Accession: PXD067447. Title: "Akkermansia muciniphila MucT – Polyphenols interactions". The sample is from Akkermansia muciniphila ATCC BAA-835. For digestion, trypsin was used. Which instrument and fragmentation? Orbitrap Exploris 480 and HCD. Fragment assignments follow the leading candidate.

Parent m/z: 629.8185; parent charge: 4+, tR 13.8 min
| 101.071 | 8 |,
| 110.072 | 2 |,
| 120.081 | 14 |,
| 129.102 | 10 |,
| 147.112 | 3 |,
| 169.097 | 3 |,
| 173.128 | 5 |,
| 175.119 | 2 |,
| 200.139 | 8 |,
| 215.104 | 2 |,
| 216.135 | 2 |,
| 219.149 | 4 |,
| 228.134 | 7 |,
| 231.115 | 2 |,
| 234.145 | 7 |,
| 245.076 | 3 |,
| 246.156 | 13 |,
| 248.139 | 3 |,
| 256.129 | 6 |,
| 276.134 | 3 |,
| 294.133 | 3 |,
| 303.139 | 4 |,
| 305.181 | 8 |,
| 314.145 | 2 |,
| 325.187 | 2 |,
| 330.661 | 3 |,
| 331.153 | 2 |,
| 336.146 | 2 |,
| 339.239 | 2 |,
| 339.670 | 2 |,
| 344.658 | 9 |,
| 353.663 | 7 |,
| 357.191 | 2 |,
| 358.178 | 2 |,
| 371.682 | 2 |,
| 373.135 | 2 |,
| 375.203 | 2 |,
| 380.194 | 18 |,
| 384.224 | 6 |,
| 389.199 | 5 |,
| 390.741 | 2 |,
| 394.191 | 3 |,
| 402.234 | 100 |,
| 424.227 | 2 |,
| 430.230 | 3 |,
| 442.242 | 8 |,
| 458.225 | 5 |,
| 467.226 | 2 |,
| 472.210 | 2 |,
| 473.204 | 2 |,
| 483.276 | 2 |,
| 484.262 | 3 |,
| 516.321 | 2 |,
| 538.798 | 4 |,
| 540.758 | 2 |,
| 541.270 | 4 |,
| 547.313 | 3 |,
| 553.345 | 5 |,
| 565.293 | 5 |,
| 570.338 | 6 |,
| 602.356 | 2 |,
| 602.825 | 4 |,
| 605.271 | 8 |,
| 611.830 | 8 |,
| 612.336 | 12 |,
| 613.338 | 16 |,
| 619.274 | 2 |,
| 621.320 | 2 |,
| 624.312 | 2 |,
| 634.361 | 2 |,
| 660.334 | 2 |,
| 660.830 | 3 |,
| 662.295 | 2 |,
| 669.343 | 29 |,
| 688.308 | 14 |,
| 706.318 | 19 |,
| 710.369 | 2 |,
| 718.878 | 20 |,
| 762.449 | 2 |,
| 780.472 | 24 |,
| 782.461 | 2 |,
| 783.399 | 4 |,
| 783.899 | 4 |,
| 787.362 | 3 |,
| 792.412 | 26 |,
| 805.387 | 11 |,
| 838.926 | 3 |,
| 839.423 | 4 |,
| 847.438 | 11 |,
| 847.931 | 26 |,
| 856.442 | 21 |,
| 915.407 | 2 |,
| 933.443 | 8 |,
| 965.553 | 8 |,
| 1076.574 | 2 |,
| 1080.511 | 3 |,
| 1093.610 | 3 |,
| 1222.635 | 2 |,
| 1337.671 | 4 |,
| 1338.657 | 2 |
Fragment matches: 147.11 (y1 +K), 305.18 (y3 +SA), 442.24 (y4 +H), 570.34 (y5 +K), 780.47 (y7 +PI), 390.74 (y7(2+)), 965.55 (y9 +GQ), 483.28 (y9(2+)), 1093.61 (y10 +Q), 547.31 (y10(2+)), 611.83 (y11(2+) +E), 1337.67 (y12 +D), 669.34 (y12(2+)), 718.88 (y13(2+) +V), 792.41 (y14(2+) +F), 856.44 (y15(2+) +Q), 357.19 (b3 +KNN), 605.27 (b5 +TM(ox)), 303.14 (b5(2+)), 706.32 (b6 +T), 353.66 (b6(2+)), 805.39 (b7 +V), 933.44 (b8 +Q), 467.23 (b8(2+)), 1080.51 (b9 +F), 540.76 (b9(2+)), 129.10 (y1-H2O), 200.14 (y2-H2O), 424.23 (y4-H2O), 1076.57 (y10-NH3), 538.80 (y10-NH3(2+)), 602.83 (y11-H2O(2+)), 660.33 (y12-H2O(2+)), 660.83 (y12-NH3(2+)), 710.37 (y13-NH3(2+)), 783.40 (y14-H2O(2+)), 783.90 (y14-NH3(2+)), 847.44 (y15-H2O(2+)), 847.93 (y15-NH3(2+)), 541.27 (b5-CH4SO), 294.13 (b5-H2O(2+)), 688.31 (b6-H2O), 344.66 (b6-H2O(2+)), 394.19 (b7-H2O(2+)), 458.23 (b8-H2O(2+)), 839.42 (prec(3+)), 215.10 (int(VD)), 228.13 (int(VQ)), 245.08 (int(DE)), 248.14 (int(QF-CO)), 276.13 (int(QF)), 314.15 (int(QGQ)), 339.24 (int(PIK)), 373.14 (int(DEQ)), 375.20 (int(VQF)), 101.07 (immonium Q), 110.07 (immonium H), 120.08 (immonium F)
Hits:
1) KNNTM(ox)TVQFVDEQGQPIKHSAK (confidence 99%)
Molecular formula: C107H174N32O36S
Calculated monoisotopic mass: 2515.2489 Da
Mass error: -1.6 ppm
Intensity explained: 61%
Source protein: Uncharacterized protein (Amuc_1569, B2ULK3)
Order taken from the database: K1-N3, T4-M5, G14-Q15, P16-I17, S20-A21